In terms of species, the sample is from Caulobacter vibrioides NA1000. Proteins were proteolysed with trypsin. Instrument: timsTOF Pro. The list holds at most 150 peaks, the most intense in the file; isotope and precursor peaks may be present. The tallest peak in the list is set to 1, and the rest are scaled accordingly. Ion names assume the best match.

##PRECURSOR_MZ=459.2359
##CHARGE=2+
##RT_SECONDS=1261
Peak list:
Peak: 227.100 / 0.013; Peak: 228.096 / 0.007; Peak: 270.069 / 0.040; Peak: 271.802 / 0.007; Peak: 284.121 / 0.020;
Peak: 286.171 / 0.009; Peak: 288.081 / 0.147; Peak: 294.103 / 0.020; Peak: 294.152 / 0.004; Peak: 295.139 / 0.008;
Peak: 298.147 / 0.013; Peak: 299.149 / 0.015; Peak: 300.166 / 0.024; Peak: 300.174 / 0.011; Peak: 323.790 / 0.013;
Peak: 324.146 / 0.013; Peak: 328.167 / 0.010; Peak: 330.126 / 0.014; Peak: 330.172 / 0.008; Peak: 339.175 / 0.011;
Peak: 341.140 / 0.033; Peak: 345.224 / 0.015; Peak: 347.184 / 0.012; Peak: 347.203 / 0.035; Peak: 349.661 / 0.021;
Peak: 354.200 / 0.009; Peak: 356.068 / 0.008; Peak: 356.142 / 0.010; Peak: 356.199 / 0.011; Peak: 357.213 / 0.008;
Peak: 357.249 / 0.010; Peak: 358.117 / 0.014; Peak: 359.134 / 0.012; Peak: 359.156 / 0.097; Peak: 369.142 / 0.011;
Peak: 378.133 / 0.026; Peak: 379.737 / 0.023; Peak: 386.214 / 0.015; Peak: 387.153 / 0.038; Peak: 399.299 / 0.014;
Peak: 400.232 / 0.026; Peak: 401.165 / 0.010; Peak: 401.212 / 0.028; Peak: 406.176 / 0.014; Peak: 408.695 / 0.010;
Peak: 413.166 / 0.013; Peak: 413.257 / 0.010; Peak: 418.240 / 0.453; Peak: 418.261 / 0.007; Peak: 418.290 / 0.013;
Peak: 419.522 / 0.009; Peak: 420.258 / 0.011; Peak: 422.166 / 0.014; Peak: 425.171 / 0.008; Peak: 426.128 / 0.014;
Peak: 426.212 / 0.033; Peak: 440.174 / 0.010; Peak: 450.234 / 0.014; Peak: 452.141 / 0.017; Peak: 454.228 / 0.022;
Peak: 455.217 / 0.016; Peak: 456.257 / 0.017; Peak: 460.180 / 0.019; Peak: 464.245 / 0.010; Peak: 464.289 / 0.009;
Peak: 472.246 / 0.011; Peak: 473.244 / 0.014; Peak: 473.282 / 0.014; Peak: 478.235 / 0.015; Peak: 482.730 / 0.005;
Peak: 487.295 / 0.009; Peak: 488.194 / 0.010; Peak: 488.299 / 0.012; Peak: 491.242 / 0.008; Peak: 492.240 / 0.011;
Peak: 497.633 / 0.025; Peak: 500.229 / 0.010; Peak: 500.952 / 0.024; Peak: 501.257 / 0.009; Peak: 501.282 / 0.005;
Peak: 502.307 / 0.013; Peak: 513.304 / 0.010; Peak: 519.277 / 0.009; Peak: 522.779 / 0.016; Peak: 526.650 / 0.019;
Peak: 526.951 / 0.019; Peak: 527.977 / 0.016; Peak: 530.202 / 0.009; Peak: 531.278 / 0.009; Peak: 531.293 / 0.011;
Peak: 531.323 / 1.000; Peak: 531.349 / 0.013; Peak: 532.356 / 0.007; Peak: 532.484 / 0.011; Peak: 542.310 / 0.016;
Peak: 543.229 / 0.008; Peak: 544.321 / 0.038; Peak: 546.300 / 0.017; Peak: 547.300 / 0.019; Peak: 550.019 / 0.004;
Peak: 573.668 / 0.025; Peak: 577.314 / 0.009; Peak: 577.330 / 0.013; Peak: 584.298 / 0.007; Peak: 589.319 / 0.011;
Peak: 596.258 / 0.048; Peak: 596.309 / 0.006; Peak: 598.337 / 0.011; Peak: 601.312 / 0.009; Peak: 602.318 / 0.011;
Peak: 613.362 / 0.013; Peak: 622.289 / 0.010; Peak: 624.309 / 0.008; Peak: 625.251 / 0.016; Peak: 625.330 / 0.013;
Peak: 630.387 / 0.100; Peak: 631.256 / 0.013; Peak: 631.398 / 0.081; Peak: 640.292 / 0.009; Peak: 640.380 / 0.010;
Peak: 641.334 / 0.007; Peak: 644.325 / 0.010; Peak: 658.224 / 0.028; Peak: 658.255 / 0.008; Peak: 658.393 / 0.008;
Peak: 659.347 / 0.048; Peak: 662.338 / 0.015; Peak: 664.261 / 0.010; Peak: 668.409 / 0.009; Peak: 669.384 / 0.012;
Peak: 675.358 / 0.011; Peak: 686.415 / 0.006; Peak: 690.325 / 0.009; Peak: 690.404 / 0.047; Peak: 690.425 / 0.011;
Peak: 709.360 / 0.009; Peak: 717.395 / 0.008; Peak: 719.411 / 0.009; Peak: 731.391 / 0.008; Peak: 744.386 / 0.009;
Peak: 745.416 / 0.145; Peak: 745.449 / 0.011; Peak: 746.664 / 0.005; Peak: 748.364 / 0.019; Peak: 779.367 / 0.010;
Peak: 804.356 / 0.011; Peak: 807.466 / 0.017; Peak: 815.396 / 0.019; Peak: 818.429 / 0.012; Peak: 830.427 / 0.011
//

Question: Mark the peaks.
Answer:
| m/z | ion |
|---|---|
| 347.203 | y3 +TAR |
| 418.240 | y4 +A |
| 531.323 | y5 +L |
| 630.387 | y6 +V |
| 745.416 | y7 +D |
| 288.081 | b3 +GDD |
| 387.153 | b4 +V |
| 500.229 | b5 +L |
| 330.172 | y3-NH3 |
| 400.232 | y4-H2O |
| 401.212 | y4-NH3 |
| 613.362 | y6-NH3 |
| 270.069 | b3-H2O |
| 369.142 | b4-H2O |
| 359.156 | a4 |
| 450.234 | parent-H2O++ |
| 330.126 | int(DDV) |
| 357.213 | int(LATA) |

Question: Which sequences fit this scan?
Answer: GDDVLATAR
How sure: very strong
Alternatives: none

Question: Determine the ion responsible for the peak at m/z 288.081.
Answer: Ion b3 is the peak at m/z 288.081: the first 3 residues (GDD), charge 1+.

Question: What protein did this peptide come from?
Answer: 3-phosphoshikimate 1-carboxyvinyltransferase (aroA, B8H6A8), residues 49 to 57.